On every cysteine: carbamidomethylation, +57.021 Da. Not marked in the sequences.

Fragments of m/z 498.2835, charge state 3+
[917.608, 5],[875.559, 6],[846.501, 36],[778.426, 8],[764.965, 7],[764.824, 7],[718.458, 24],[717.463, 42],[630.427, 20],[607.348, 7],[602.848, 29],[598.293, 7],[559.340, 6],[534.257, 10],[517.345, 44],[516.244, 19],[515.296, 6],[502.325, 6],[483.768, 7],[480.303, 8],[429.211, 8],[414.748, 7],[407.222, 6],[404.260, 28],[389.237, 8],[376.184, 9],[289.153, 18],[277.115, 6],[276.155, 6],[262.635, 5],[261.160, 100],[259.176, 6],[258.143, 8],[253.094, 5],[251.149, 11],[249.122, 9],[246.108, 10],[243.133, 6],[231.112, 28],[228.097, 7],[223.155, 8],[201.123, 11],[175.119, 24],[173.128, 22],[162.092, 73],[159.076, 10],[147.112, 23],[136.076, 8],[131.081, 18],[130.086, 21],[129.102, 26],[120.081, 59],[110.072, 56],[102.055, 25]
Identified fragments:
175.12: y1
404.26: y3
517.35: y4
259.18: y4++
630.43: y5
717.46: y6
846.50: y7
480.30: y8++
559.34: y10++
602.85: y11++
289.15: b2
376.18: b3
534.26: b5
414.75: y7-H2O++
515.30: y9-NH3++
429.21: b4-H2O
516.24: b5-H2O
261.16: a2
131.08: int SA-CO
159.08: int SA
173.13: int SL-CO
201.12: int SL
228.10: int SAS-H2O
243.13: int LE
246.11: int SAS
102.06: imm. E
136.08: imm. Y
Proposed peptide: (+26.02)-VYSASLESLLTKR
How sure: 0.85
PTMs: an acetaldehyde adduct on the N-terminus
Calculated mass: 1491.8297 Da
Precursor mass error: -0.7 ppm
Explained intensity: 55%
Cleavages seen: 9 of 12
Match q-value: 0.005
Source protein: Myb-binding protein 1A (Mybbp1a, Q7TPV4)
Order not shown by the fragments: V1-Y2, A4-S5, T11-K12

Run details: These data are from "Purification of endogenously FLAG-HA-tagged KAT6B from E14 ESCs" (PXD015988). Species of origin: Mus musculus. Enzyme: trypsin. Peptides were fragmented with HCD and the spectra were recorded on Orbitrap Fusion Lumos.